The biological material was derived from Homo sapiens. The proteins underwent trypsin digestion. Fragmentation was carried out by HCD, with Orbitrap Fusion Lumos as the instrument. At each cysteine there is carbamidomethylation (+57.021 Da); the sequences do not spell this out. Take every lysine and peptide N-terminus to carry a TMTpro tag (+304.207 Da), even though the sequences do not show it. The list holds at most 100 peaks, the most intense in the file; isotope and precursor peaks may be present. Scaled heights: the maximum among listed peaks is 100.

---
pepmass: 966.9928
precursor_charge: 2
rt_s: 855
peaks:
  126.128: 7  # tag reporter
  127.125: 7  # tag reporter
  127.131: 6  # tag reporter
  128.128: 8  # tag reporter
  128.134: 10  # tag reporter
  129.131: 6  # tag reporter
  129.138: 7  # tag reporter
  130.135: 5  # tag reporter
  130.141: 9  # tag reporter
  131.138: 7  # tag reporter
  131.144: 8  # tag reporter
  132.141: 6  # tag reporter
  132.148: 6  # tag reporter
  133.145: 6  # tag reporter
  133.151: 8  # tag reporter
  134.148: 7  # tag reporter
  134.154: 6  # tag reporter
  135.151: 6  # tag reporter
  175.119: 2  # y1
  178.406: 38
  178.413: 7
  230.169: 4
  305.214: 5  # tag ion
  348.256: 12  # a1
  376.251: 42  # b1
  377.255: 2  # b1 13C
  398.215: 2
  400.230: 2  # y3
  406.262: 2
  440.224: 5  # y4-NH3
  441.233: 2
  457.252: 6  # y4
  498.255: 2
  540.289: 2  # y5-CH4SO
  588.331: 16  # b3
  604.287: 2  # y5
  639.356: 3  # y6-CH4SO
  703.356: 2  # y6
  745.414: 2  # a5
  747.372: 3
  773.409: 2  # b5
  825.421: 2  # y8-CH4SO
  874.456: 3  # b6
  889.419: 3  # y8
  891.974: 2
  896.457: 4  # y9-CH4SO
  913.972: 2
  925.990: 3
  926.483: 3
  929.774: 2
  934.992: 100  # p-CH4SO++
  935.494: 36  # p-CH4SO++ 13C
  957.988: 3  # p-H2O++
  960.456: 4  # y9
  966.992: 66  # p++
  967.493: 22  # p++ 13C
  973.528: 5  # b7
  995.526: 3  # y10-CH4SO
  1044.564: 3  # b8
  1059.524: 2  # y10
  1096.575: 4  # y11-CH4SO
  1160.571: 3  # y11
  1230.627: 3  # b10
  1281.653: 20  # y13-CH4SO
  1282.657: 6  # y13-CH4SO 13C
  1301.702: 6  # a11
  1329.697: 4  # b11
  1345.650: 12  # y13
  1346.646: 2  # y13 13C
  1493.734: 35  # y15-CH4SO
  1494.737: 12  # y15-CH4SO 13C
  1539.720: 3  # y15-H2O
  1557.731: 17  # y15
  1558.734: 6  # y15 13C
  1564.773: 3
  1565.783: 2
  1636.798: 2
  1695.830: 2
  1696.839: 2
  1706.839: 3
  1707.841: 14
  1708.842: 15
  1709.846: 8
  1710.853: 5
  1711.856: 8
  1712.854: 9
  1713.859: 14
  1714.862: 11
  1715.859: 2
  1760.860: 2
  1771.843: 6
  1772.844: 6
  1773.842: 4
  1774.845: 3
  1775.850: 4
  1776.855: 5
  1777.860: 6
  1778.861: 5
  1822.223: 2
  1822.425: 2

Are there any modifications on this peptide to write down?
Yes, the peptide is modified: oxidation on M12.

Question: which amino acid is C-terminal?
That is arginine (R).

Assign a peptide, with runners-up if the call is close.
1. APDGQTVAGEVM(ox)GPQR (confidence 99%)

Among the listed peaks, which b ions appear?
b1, b3, b5, b6, b7, b8, b10 and b11.

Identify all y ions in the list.
y1, y3, y4, y5, y6, y8, y9, y10, y11, y13 and y15.

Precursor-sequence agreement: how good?
The expected m/z is 966.9921, making the error +0.8 ppm.

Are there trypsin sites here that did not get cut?
No missed sites.